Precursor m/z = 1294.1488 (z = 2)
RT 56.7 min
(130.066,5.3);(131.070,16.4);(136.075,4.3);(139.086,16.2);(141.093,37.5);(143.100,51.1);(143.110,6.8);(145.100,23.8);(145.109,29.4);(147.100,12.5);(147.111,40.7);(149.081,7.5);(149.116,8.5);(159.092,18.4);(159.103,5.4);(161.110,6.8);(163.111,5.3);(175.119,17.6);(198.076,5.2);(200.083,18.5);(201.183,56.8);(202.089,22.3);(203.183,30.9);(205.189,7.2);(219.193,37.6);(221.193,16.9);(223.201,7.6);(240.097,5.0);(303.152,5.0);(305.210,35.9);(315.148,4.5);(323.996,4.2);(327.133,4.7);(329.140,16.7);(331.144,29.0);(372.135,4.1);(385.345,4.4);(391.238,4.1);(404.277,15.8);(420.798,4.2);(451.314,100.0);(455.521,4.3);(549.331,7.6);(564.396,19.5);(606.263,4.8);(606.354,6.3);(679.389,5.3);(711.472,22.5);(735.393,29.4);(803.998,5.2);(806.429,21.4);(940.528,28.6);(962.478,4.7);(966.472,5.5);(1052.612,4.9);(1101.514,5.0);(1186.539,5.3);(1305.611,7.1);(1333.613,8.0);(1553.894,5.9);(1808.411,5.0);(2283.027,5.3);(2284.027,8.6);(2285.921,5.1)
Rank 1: (+304.21)-PFGEAC(+57.02)YGFWQGGDFIK(+304.21)
Certainty: 99%
Mods: an iTRAQ 8-plex tag on the N-terminus, carbamidomethylation on C6 and an iTRAQ 8-plex tag on K17
Calculated mass: 2586.2827 Da
Mass error: +0.1 ppm
Matched intensity: 33%
Precursor neutral mass: 2586.283 Da
Residues whose order the peaks leave open: P1-F2, Y7-G8, W10-Q11, G12-D14
What each peak is:
451.314: y1 +K(+304.21)
564.396: y2 +I
711.472: y3 +F
940.528: y6 +GGD
549.331: b2 +(+304.21)-PF
606.354: b3 +G
735.393: b4 +E
806.429: b5 +A
966.472: b6 +C(+57.02)
1186.539: b8 +YG
1333.613: b9 +F
1305.611: a9
136.075: Y immonium
159.092: W immonium
305.210: intact tag

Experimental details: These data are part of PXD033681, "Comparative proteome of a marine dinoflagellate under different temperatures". Organism of origin: Prorocentrum donghaiense. The study asks how temperature changes the proteome of the marine dinoflagellate Prorocentrum donghaiense. Cultures were acclimated semi-continuously at 19, 22, 25 and 28 °C, and two biological replicates per temperature were combined in one iTRAQ 8-plex set that was fractionated before LC-MS/MS. Experimental condition: material: cells; medium: K medium in filtered seawater (30 psu); itraq mix: 19, 22, 25 and 28 °C, two biological replicates each. Digestion enzyme: trypsin. Instrument: Q Exactive; fragmentation: HCD.